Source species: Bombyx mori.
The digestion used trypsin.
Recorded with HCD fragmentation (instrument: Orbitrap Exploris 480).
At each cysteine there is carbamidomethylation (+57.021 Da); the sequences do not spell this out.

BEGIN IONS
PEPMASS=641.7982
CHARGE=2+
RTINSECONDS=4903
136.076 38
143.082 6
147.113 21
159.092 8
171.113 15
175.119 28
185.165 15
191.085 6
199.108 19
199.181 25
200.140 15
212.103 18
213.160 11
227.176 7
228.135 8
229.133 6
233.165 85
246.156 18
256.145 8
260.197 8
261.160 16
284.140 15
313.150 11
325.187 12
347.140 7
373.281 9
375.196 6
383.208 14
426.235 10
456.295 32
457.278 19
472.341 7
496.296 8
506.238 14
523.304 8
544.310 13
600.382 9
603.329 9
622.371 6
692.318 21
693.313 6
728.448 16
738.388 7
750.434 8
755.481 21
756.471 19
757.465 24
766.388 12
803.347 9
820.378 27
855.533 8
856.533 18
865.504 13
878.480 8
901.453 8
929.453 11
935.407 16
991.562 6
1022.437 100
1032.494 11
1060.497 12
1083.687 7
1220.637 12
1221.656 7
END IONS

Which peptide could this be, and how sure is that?
FISDQWMEAR
ID confidence: almost certain

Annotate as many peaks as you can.
y1 175.119
y2 246.156
y3 375.196
y4 506.238
y5 692.318
y6 820.378
y7 935.407
y8 1022.437
b2 261.160
y2-17 229.133
y6-17 803.347
a2 233.165
Imm-W 159.092
Probably co-isolated: TPNLVIVSPNVK, 2+, precursor 640.88. Ions: y1 147.113, b2 199.108, b3 313.150, b4 426.235, y4 457.278, y5 544.310, y8 855.533